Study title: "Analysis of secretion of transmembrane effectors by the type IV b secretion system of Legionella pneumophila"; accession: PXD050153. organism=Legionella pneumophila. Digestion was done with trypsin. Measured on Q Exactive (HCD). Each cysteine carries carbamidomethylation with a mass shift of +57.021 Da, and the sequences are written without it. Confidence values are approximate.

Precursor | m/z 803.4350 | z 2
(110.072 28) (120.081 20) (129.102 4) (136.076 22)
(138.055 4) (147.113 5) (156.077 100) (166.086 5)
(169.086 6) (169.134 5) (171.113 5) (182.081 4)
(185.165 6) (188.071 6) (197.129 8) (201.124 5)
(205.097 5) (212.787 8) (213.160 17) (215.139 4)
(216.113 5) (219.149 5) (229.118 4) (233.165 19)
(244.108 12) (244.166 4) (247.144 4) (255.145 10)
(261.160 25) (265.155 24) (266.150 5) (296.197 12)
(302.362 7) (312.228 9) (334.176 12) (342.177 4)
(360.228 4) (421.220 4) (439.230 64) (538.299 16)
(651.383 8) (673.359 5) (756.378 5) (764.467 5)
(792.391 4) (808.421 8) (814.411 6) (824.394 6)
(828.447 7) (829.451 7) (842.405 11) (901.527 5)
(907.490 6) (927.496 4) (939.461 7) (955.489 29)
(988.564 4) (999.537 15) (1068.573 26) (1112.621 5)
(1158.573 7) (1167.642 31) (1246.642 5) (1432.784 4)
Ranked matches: {"LFVEESHLIVPSVH": "99%"}
Mods: none; Theoretical neutral mass: 1604.8562 Da; Precursor mass error: -0.5 ppm; Bond coverage: 11 of 13; Protein's organism: Legionella pneumophila; Peptide ends: one end was not made by the enzyme
Fragment ions: 156.077: y1, 439.230: y4, 1167.642: b10, 955.489: b8, 110.072: H immonium, 1068.573: b9, 261.160: b2, 120.081: F immonium, 233.165: a2, 213.160: int IV, 538.299: y5, 842.405: b7, 255.145: y2, 651.383: y6, 197.129: int VP, 185.165: int IV-28, 814.411: a7, 824.394: b7-18, 764.467: y7, 1246.642: y11, 201.124: int VE-28, 673.359: y12^2+, 219.149: int FV-28, 169.134: int VP-28, 901.527: y8, 988.564: y9, 927.496: a8, 421.220: y4-18, 342.177: y3, 360.228: b3, 1432.784: b13-18, 229.118: int VE, 247.144: int FV